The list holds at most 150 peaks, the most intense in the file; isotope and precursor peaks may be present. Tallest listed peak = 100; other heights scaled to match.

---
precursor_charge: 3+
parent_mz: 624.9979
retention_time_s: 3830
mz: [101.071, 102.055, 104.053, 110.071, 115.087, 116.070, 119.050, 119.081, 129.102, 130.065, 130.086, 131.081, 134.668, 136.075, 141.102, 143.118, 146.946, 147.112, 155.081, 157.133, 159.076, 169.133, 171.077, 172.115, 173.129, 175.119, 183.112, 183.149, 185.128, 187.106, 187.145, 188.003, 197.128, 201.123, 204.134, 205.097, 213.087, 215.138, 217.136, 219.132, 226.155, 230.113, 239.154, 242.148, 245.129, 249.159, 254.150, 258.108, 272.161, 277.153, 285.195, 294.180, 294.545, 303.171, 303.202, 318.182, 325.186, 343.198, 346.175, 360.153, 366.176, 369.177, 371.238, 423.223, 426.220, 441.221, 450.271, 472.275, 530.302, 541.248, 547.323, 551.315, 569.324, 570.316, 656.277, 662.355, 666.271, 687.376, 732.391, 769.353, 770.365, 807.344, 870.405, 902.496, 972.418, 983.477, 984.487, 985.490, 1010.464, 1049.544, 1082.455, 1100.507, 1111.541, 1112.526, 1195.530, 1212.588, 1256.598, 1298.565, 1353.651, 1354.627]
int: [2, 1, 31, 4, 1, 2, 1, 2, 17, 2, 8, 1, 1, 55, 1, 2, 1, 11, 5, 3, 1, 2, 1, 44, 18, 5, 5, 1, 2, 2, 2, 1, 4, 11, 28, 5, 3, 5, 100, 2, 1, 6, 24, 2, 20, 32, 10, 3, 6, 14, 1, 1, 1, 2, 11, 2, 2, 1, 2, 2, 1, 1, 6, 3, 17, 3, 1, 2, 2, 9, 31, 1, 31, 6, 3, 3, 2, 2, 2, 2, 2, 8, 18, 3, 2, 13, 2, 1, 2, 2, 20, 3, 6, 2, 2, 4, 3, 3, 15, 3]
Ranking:
  IYLSALTQLTLDDHNR, 0.99
Modified residues: none | Formula: C82H133N23O27 | Precursor error: -1.2 ppm | Explained intensity: 27% | Cleavages seen: 10 of 15 | Residues whose order the peaks leave open: I1-Y2, L3-L6, H14-N15
Fragment ions:
- immonium Y, 136.08
- a2, 249.16
- y7, 870.41
- y3, 426.22
- b2, 277.15
- y8, 983.48
- internal LSA-H2O, 254.15
- y4, 541.25
- y9, 1111.54
- internal LSA, 272.16
- y1, 175.12
- y3-NH3²⁺, 205.10
- immonium H, 110.07
- y10, 1212.59
- y5, 656.28
- y6, 769.35
- y8 M+1, 984.49
- immonium Q, 101.07
- internal LTQ-H2O, 325.19
- b5-H2O, 530.30
- internal LTQ, 343.20
- y8 M+2, 985.49

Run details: The sample: material: cell pellet. Proteolytic enzyme: trypsin. Spectrometer: Q Exactive.